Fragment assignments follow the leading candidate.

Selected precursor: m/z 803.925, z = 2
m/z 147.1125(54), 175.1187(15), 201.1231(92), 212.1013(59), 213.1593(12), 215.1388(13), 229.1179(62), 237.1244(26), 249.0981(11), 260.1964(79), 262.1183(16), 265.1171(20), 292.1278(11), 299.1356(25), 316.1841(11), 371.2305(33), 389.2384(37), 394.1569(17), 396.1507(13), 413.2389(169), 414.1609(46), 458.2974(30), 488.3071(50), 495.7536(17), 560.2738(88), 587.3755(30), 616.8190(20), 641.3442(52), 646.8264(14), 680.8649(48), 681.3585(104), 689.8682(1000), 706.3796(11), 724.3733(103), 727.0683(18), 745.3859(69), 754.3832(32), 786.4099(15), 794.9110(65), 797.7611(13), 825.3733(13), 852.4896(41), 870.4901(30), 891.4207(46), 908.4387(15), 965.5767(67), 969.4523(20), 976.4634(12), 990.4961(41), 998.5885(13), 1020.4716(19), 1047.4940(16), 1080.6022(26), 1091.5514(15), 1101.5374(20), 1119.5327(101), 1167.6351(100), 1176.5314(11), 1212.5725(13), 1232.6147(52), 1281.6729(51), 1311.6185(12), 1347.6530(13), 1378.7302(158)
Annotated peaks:
mz,ion
689.87,y12^2
1378.73,y12
681.36,y12-NH3^2
1119.53,b10
1167.64,y10
201.12,a2
560.27,b10^2
260.20,y2
745.39,y13-H2O^2
965.58,y8
794.91,prec-H2O^2
229.12,b2
212.10,int PN
147.11,y1
641.34,y11^2
1281.67,y11
488.31,y4
680.86,y12-H2O^2
414.16,int PNSD
852.49,y7
389.24,y3
371.23,y3-H2O
754.38,y13^2
587.38,y5
1080.60,y9
299.14,int PNS
1101.54,b10-H2O
1020.47,b9
1091.55,a10
1347.65,b12
Candidate sequences: {"VEPNSDLQHVVEIK": "high, 99%"}
Modifications: none
Molecular formula: C70H115N19O24
Theoretical neutral mass: 1605.8362 Da
Share of listed intensity explained: 75%
Backbone bonds with an ion: 12 of 13
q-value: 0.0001
Neutral mass: 1605.835 Da
Residues the ladder does not order: Q8-H9
Likely co-fragmented peptide: ETHGESAITQTGVVKPESVPTLK (3+), giving y4 458.30, b8 825.37, y8 870.49, y9 998.59, b13 1311.62

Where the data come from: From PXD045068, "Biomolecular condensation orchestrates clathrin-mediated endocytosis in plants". Species sampled: Arabidopsis thaliana. Experimental condition: strain: PSB-D; material: cell suspension culture. Enzymatic digestion was performed using trypsin. Instrument used: Q Exactive.